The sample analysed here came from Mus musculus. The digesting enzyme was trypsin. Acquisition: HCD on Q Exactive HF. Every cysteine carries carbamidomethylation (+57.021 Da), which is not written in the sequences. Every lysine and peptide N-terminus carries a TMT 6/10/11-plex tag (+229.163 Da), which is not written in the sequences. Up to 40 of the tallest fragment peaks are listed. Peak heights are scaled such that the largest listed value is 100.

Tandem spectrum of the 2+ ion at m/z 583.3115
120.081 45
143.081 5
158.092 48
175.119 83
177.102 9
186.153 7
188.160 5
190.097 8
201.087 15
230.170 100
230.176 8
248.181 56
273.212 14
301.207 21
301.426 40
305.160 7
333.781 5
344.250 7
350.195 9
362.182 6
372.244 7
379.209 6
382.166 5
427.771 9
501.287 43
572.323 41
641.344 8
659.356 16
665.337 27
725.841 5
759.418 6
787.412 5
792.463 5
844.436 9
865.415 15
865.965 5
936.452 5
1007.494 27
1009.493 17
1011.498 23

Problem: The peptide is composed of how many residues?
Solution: Length: 9 residues.

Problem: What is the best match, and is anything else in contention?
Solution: AAEASQGFR
How sure: 0.99
Next best: none in contention

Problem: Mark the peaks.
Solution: y1 175.12; y3 379.21; y6 665.34; y8 865.42; b1 301.21; b2 372.24; b3 501.29; b4 572.32; b5 659.36; b6 787.41; b7 844.44; y1-NH3 158.09; y2-NH3 305.16; y3-NH3 362.18; b5-H2O 641.34; a1 273.21; a2 344.25; a6 759.42; internal-AE 201.09; F immonium 120.08; intact tag 230.17

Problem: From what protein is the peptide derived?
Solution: E3 ubiquitin-protein ligase MARCHF7 (Marchf7, Q9WV66), residues 342 to 350.

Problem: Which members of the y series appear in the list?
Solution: y1, y3, y6 and y8.